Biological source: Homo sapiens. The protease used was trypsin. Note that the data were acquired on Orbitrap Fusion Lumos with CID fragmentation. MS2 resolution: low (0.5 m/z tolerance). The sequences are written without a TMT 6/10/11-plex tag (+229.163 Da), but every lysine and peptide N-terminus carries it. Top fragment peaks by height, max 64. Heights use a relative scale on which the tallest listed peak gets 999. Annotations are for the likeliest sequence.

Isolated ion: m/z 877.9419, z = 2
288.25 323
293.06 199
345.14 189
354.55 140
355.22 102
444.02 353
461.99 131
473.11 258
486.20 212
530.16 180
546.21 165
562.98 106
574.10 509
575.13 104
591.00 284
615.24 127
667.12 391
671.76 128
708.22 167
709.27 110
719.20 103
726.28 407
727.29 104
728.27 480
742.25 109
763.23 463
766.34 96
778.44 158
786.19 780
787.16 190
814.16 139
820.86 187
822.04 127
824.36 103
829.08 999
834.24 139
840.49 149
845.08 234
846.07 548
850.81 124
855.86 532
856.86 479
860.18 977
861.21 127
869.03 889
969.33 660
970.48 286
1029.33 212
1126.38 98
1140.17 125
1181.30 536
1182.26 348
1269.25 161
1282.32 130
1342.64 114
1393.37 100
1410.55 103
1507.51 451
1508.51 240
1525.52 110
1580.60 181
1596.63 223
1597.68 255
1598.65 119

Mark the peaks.
y_4 486.20
y_5 615.24
y_6 726.28
y_8 969.33
y_10 1181.30
y_12 1410.55
b_1 345.14
b_2 473.11
b_3 574.10
b_5 786.19
b_7 1029.33
b_9 1269.25
b_12 1580.60
y_6-18 708.22
a_3 546.21
precursor-18^2 869.03
b_3+i 575.13
y_6+i 727.29
b_5+i 787.16
y_8+i 970.48
y_10+i 1182.26

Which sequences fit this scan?
DQTPDENE(-18.01)EVIVR [85%]; something unlisted [15%]

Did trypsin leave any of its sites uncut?
No missed sites.

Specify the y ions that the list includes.
y4, y5, y6, y8, y10 and y12.

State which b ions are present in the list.
b1, b2, b3, b5, b7, b9 and b12.